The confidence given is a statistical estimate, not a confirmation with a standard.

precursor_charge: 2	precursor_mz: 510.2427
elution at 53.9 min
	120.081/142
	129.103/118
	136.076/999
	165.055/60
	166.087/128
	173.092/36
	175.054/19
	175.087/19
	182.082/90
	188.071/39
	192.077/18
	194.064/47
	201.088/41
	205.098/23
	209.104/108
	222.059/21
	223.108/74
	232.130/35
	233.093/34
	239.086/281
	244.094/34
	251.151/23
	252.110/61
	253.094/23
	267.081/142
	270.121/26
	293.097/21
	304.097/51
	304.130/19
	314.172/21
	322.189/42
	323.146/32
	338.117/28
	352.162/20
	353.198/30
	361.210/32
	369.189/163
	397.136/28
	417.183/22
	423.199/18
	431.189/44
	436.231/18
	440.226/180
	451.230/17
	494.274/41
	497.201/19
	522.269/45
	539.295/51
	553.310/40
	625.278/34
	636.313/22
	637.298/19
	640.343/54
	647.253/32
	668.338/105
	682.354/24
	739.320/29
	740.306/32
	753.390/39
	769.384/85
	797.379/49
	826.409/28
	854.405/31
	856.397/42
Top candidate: RPADVEEGF
Assignment confidence: near certain, 98%
Close rivals: none
Theoretical neutral mass: 1018.4720 Da | Share of listed intensity explained: 24% | Bonds covered: 5 of 8 | Protein match: Polyribonucleotide 5'-hydroxyl-kinase Clp1 (CLP1, Q92989) | Species: Homo sapiens
Assignments:
120.081: imm. F
166.087: y(1)+
205.098: y(2)-H2O+
223.108: y(2)+
423.199: b(4)-NH3+
440.226: b(4)+
522.269: b(5)-NH3+
539.295: b(5)+
640.343: a(6)+
668.338: b(6)+
769.384: a(7)+
797.379: b(7)+
826.409: a(8)+
854.405: b(8)+

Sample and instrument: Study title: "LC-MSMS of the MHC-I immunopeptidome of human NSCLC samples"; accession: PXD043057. The biological material was derived from Homo sapiens. Sample conditions: material: lung tumor tissue; clinical group: non-small cell lung carcinoma; extract: MHC class I immunoprecipitation (W6/32), eluted peptides. Protease treatment was omitted before the peptides were measured. Instrument = orbitrap.